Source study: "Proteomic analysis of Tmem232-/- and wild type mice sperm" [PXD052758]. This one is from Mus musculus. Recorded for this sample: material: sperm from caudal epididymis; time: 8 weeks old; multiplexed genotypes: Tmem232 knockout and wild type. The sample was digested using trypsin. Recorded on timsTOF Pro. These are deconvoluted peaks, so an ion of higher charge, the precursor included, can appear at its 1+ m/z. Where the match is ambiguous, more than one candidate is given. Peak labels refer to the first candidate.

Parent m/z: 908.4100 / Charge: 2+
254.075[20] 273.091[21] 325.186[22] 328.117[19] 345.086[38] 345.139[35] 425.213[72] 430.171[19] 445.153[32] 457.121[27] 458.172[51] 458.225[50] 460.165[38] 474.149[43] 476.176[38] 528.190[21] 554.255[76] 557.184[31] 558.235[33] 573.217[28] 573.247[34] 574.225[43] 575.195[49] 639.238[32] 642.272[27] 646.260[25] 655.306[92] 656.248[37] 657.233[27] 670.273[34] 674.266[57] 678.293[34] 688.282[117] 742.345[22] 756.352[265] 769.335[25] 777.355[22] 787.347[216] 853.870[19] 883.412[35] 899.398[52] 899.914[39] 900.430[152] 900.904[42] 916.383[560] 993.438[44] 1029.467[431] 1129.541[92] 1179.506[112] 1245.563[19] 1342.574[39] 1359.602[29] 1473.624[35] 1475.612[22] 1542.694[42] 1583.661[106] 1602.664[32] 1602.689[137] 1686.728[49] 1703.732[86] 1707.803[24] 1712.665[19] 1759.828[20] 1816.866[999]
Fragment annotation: 325.19 b3-18 | 345.14 TQD internal | 425.21 y3 | 445.15 DDDV internal | 458.23 b4 | 460.17 TQDD internal | 474.15 QDDD internal | 554.26 y4 | 573.25 b5 | 655.31 y5 | 670.27 b6-18 | 688.28 b6 | 756.35 y6 | 769.34 b7-18 | 787.35 b7 | 883.41 b8-17 | 899.40 prec-18^2 | 900.43 b8 | 916.38 y7 | 1029.47 y8 | 1473.62 y12 | 1583.66 y13-18
Call: ITQDDDVIC(+57.02)TTEYSR
Posterior probability: 99%
Not ruled out: none close
Modifications: carbamidomethylation on C9
Bonds covered: 10 of 14
Source protein: Laminin subunit alpha-5 (Lama5, Q61001)
Position in protein: 212-226
Protein's organism: Mus musculus
Order not fixed by the main ion series: I1-Q3, Y13-R15